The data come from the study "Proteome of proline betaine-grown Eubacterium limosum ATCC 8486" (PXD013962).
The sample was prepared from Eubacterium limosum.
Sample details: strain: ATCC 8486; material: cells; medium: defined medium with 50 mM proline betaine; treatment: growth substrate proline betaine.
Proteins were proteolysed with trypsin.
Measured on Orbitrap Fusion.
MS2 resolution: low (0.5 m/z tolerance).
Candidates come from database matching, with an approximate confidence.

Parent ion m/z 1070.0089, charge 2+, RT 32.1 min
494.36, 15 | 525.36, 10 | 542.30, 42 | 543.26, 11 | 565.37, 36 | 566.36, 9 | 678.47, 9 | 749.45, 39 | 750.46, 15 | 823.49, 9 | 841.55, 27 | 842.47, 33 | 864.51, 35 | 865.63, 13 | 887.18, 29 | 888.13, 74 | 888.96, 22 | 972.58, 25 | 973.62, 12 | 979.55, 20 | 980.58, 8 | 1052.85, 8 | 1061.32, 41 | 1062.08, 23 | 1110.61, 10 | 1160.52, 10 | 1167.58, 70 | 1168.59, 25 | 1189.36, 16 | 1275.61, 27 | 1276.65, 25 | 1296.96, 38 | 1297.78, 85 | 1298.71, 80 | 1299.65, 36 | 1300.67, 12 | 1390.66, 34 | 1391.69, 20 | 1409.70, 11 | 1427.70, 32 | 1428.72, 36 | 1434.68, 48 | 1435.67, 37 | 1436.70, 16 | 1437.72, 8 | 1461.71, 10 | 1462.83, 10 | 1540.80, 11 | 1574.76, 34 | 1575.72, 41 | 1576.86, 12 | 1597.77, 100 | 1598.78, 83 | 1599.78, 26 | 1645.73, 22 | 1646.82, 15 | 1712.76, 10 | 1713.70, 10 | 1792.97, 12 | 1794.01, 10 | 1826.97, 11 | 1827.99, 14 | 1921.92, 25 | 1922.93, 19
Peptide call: KAINDGLEMGMDDAIAFEAK
Confidence: firm
Modified residues: none
Formula: C91H147N23O32S2
Theoretical neutral mass: 2138.0024 Da
Matched intensity: 62%
Stretches of unproven order: K1-I3, A19-K20
Fragment ions:
494.36, 15 <y4> | 525.36, 10 <b5-NH3> | 542.30, 42 <b5> | 543.26, 11 <b5 isotope> | 565.37, 36 <y5> | 566.36, 9 <y5 isotope> | 678.47, 9 <y6> | 749.45, 39 <y7> | 750.46, 15 <y7 isotope> | 823.49, 9 <b8-H2O> | 841.55, 27 <b8> | 842.47, 33 <?> | 864.51, 35 <y8> | 865.63, 13 <y8 isotope> | 887.18, 29 <?> | 888.13, 74 <?> | 888.96, 22 <?> | 972.58, 25 <b9> | 973.62, 12 <b9 isotope> | 979.55, 20 <y9> | 980.58, 8 <y9 isotope> | 1052.85, 8 <?> | 1061.32, 41 <prec-H2O++> | 1062.08, 23 <?> | 1110.61, 10 <y10> | 1160.52, 10 <b11> | 1167.58, 70 <y11> | 1168.59, 25 <y11 isotope> | 1189.36, 16 <?> | 1275.61, 27 <b12> | 1276.65, 25 <b12 isotope> | 1296.96, 38 <?> | 1297.78, 85 <?> | 1298.71, 80 <?> | 1299.65, 36 <?> | 1300.67, 12 <?> | 1390.66, 34 <b13> | 1391.69, 20 <b13 isotope> | 1409.70, 11 <y13-H2O> | 1427.70, 32 <y13> | 1428.72, 36 <?> | 1434.68, 48 <?> | 1435.67, 37 <?> | 1436.70, 16 <?> | 1437.72, 8 <?> | 1461.71, 10 <b14> | 1462.83, 10 <b14 isotope> | 1540.80, 11 <y14> | 1574.76, 34 <b15> | 1575.72, 41 <b15 isotope> | 1576.86, 12 <?> | 1597.77, 100 <y15> | 1598.78, 83 <y15 isotope> | 1599.78, 26 <?> | 1645.73, 22 <b16> | 1646.82, 15 <b16 isotope> | 1712.76, 10 <y16> | 1713.70, 10 <y16 isotope> | 1792.97, 12 <b17> | 1794.01, 10 <b17 isotope> | 1826.97, 11 <y17> | 1827.99, 14 <y17 isotope> | 1921.92, 25 <b18> | 1922.93, 19 <?>